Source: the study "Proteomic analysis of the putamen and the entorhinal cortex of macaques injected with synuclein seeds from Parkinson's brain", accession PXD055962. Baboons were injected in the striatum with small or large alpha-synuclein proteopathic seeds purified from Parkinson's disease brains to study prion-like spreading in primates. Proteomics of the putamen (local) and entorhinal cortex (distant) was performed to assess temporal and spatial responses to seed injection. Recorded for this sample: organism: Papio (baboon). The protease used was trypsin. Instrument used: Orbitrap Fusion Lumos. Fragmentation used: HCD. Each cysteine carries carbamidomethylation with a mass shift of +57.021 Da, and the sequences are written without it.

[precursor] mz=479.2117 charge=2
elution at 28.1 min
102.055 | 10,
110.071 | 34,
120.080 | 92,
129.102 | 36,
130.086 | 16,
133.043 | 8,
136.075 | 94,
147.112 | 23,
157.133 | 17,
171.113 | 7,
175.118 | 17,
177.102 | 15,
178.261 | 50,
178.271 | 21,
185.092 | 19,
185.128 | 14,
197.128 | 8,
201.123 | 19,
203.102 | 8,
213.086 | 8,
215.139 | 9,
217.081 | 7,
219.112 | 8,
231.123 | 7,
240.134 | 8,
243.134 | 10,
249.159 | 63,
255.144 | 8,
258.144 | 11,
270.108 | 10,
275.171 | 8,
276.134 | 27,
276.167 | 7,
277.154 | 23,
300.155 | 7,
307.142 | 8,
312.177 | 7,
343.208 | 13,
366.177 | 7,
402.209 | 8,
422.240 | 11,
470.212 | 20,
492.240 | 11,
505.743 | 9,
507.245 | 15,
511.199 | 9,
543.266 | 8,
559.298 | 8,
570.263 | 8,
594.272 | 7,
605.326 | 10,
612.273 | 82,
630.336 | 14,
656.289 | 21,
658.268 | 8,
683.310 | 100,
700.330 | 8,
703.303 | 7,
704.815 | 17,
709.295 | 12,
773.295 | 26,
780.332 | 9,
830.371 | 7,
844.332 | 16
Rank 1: IADFGM[+15.9949]CK
Reliability: likely
Runners-up: LADFGM[+15.9949]CK - long shot
Measured neutral mass: 956.409 Da
Fragment assignments, taking the likeliest candidate: {"147.11": "y1", "307.14": "y2", "511.20": "y4", "658.27": "y5", "773.30": "y6", "844.33": "y7", "185.13": "b2", "300.16": "b3", "129.10": "y1-H2O", "130.09": "y1-NH3", "594.27": "y5-CH4SO", "709.30": "y6-CH4SO", "780.33": "y7-CH4SO", "157.13": "a2", "120.08": "imm F", "133.04": "imm C(cam)"}